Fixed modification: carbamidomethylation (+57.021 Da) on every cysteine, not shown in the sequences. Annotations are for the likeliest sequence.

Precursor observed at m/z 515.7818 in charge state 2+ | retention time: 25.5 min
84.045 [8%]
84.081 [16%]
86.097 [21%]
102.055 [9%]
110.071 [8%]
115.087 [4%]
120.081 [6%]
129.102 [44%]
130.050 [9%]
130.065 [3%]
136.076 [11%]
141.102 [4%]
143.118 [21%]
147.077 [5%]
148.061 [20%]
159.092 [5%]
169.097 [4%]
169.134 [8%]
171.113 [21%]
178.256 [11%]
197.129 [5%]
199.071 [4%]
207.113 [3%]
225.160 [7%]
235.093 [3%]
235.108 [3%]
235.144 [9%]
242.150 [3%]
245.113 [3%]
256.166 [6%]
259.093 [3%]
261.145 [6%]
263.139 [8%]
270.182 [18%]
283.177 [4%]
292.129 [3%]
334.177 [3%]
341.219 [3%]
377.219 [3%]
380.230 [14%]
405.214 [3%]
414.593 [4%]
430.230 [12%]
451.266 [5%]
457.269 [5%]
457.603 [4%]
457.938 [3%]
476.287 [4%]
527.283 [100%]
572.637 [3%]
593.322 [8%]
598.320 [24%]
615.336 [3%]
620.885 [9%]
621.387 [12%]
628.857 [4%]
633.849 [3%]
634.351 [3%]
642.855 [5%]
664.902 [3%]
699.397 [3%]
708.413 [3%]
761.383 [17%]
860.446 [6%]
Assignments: 148.061 y1 +E | 430.230 y4 +PGK | 527.283 y5 +P | 598.320 y6 +A | 761.383 y7 +Y | 860.446 y8 +V | 171.113 b2 +GL | 270.182 b3 +V | 130.050 y1-18 | 143.118 a2 | 141.102 internal AP-28 | 169.097 internal AP | 207.113 internal YA-28 | 235.108 internal YA | 235.144 internal VY-28 | 263.139 internal VY | 283.177 internal PGK | 334.177 internal VYA | 380.230 internal PPGK | 84.045 imm(E-18) | 84.081 imm(K-17) | 86.097 imm(L/I) | 102.055 imm(E) | 136.076 imm(Y)
Leading candidate: GLVYAPPGKE, probability 99%
Mods: none | Precursor mass error: -0.4 ppm | Bonds covered: 6 of 9 | Order not shown by the fragments: G1-L2, P7-K9

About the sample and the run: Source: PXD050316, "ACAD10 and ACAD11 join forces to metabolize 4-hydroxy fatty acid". Taxon: Homo sapiens. Sample details: material: cell lysate affinity pull-down; extract: anti-HA pull-down. Digestion was done with Glu-C. Instrument = Orbitrap Fusion Lumos; fragmentation = HCD.